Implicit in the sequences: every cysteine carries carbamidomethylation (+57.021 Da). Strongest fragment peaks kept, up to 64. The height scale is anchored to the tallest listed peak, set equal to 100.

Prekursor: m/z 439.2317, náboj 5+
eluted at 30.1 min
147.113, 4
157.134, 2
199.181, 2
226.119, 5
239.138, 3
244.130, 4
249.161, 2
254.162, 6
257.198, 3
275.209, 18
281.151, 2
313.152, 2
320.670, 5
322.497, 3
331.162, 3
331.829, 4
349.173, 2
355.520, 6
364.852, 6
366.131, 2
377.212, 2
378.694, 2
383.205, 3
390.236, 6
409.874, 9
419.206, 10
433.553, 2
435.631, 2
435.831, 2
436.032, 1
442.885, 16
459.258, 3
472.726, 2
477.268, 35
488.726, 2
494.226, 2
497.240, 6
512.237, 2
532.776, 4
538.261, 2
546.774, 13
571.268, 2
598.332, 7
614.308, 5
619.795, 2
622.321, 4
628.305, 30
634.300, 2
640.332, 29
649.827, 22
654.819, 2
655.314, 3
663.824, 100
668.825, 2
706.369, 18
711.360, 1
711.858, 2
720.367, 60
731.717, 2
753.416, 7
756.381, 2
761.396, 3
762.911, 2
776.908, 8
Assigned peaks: 147.113 [y1 +K]; 275.209 [y2 +K]; 390.236 [y3 +D]; 477.268 [y4 +S]; 239.138 [y4²⁺]; 640.332 [y5 +Y]; 320.670 [y5²⁺]; 753.416 [y6 +L]; 377.212 [y6²⁺]; 254.162 [b2 +RP]; 383.205 [b3 +E]; 571.268 [b5 +GM]; 497.240 [b8²⁺ +HRE]; 331.829 [b8³⁺]; 546.774 [b9²⁺ +V]; 364.852 [b9³⁺]; 628.305 [b10²⁺ +Y]; 419.206 [b10³⁺]; 663.824 [b11²⁺ +A]; 442.885 [b11³⁺]; 720.367 [b12²⁺ +L]; 776.908 [b13²⁺ +L]; 257.198 [y2-H2O]; 459.258 [y4-H2O]; 622.321 [y5-H2O]; 488.726 [b8-NH3²⁺]; 538.261 [b9-NH3²⁺]; 619.795 [b10-NH3²⁺]; 654.819 [b11-H2O²⁺]; 655.314 [b11-NH3²⁺]; 711.360 [b12-H2O²⁺]; 711.858 [b12-NH3²⁺]; 435.631 [prec-H2O⁵⁺]; 435.831 [prec-NH3⁵⁺]; 244.130 [internal-DK]; 313.152 [internal-SDK-H2O]; 331.162 [internal-SDK]; 366.131 [internal-YSD]; 494.226 [internal-YSDK]; 436.032 [prec-NH3⁵⁺ isotope]
Top candidate: RPEGMHREVYALLYSDKK
Confidence: very high, 99%
Molecular formula: C97H154N28O28S | Observed mass: 2191.122 Da | Order taken from the database: R1-P2, G4-M5, H6-E8

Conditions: Organisms in this study: Homo sapiens and Mus musculus. Experimental condition: genotype: JMJD5 catalytically dead mutant. Peptides were produced with trypsin as the protease. Which instrument and fragmentation? Orbitrap Fusion Lumos and HCD.